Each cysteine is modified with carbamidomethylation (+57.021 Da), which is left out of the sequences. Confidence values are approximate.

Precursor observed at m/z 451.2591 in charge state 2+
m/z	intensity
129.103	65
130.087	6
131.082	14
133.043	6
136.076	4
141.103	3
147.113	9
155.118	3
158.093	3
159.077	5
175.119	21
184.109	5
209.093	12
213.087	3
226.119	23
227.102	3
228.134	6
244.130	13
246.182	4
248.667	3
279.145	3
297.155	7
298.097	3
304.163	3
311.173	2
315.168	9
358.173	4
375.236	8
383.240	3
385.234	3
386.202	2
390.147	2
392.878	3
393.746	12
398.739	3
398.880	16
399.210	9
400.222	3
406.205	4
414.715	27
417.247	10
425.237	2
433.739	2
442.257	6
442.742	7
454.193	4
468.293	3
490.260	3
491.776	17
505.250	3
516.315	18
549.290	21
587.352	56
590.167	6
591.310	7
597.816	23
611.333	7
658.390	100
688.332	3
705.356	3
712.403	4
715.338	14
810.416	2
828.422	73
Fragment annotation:
mz,ion
175.119,y1 +R
304.163,y2 +E
417.247,y3 +L
516.315,y4 +V
587.352,y5 +A
658.390,y6 +A
393.746,y7^2 +K
244.130,b2 +DK
315.168,b3 +A
386.202,b4 +A
158.093,y1-NH3
400.222,y3-NH3
385.234,y7-NH3^2
226.119,b2-H2O
227.102,b2-NH3
297.155,b3-H2O
442.257,prec-H2O^2
442.742,prec-NH3^2
Matches:
#1 DKAAVLER, very high
Modifications: none
Molecular formula: C38H68N12O13
Monoisotopic mass: 900.5029 Da
Neutral mass: 900.504 Da
Order taken from the database: none

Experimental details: Protein digestion was performed with trypsin. The peptide ions were fragmented by HCD; the mass spectrometer was LTQ Orbitrap Elite.